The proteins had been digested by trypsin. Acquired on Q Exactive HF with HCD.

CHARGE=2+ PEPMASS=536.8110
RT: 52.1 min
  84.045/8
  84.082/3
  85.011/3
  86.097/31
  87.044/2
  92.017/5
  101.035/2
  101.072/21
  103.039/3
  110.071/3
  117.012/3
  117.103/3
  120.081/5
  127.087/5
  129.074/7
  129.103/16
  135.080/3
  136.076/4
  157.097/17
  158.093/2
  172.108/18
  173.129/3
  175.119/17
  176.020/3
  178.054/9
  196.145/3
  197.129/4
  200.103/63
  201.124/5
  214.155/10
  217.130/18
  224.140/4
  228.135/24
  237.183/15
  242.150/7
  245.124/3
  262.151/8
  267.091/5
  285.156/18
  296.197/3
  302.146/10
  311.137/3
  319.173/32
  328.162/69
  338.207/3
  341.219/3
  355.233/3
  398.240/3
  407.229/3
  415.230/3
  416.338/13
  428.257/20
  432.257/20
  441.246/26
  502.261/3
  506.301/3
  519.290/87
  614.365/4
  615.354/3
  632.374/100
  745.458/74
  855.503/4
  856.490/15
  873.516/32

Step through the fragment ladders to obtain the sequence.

Precursor m/z = 536.8110, charge = 2+, neutral mass = 1071.607 Da.

y series | from C-terminus | start H2O + H+ (19.018):
y1 175.119: +156.101 = R
y2 262.151: +87.032 = S
y3 319.173: +57.022 = G
y4 432.257: +113.084 = L/I
y5 519.290: +87.033 = S
y6 632.374: +113.084 = L/I
y7 745.458: +113.084 = L/I
y8 873.516: +128.058 = Q
From the last y ion to the intact peptide (MH+): 199.10 = a gap, perhaps A + Q

b ions read from the N-terminal end; the starting point is a proton (1.007):
b1 101.035: +100.028 = G with the terminal +43.01
b2 200.103: +99.068 = V
b3 328.162: +128.059 = Q
b4 441.246: +113.084 = L/I

The matched sequence, [+43.0058]-GVQLLSIGSR, has a theoretical mass of 1071.604 Da. The steps do not tell L from I, so the letters chosen there are not shown by the ladders.

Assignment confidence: fairly high
Peak annotations:
* 84.05 = Q-17 immonium
* 86.10 = L/I immonium
* 101.04 = b1
* 101.07 = Q immonium
* 158.09 = y1-17
* 172.11 = a2
* 173.13 = int(LS-28)
* 175.12 = y1
* 200.10 = b2
* 201.12 = int(LS)
* 214.16 = int(QL-28)
* 228.14 = int(VQ)
* 242.15 = int(QL)
* 245.12 = y2-17
* 262.15 = y2
* 302.15 = y3-17
* 311.14 = b3-17
* 319.17 = y3
* 328.16 = b3
* 341.22 = int(VQL)
* 355.23 = int(QLL)
* 415.23 = y4-17
* 428.26 = y8-18^2+
* 432.26 = y4
* 441.25 = b4
* 502.26 = y5-17
* 519.29 = y5
* 614.37 = y6-18
* 632.37 = y6
* 745.46 = y7
* 855.50 = y8-18
* 856.49 = y8-17
* 873.52 = y8